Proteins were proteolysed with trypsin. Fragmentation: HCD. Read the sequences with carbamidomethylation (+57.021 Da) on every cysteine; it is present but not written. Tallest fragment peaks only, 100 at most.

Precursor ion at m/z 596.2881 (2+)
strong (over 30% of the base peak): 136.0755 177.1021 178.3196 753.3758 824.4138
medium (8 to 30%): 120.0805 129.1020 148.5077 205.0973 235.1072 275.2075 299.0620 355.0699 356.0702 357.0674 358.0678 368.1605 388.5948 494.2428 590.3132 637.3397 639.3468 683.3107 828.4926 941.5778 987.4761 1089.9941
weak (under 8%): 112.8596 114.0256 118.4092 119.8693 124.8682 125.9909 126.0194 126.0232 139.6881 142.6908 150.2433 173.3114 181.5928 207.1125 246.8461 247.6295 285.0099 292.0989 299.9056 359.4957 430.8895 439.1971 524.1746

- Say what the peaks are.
  - y2, 275.2075
- y5, 590.3132
- y6, 753.3758
- y7, 824.4138
- y8, 987.4761
- y8++, 494.2428
- b2, 205.0973
- b3, 368.1605
- b4, 439.1971
- y1-H2O, 129.1020
- a2, 177.1021
- int. YA-CO, 207.1125
- int. YA, 235.1072
- imm F, 120.0805
- imm Y, 136.0755

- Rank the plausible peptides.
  {"GFYAYEADKK": "firm"}

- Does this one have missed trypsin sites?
  The peptide has 1, after K9.

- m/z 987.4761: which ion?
  The peak at m/z 987.4761 belongs to y8, i.e. the last 8 residues (YAYEADKK), charge 1+.

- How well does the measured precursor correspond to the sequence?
  Error +0.7 ppm vs. calculated m/z 596.2877.